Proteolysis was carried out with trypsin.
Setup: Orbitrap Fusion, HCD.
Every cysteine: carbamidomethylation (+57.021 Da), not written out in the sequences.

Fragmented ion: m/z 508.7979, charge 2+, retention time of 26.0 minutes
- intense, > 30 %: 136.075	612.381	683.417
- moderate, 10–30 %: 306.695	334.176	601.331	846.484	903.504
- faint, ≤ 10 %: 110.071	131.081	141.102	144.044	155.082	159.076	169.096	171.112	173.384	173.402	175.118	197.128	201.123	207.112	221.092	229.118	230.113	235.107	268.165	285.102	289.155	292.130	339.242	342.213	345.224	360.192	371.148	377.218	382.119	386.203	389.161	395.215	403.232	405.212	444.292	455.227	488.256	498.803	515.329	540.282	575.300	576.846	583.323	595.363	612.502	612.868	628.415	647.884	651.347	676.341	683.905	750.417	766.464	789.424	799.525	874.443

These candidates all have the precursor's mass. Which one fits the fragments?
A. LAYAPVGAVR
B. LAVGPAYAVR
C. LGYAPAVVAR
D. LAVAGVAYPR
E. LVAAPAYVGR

The answer is LGYAPAVVAR, option C. A count of matched b and y ions gives 3 for A, 3 for B, 13 for C, 2 for D and 2 for E.

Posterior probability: 99%
Fragment ions: 175.118: y1, 345.224: y3, 444.292: y4, 515.329: y5, 612.381: y6, 306.695: y6²⁺, 683.417: y7, 342.213: y7²⁺, 846.484: y8, 903.504: y9, 171.112: b2, 334.176: b3, 405.212: b4, 377.218: a4, 141.102: internal-AP-CO, 169.096: internal-AP, 207.112: internal-YA-CO, 221.092: internal-GY, 235.107: internal-YA, 268.165: internal-PAV, 292.130: internal-GYA, 136.075: immonium Y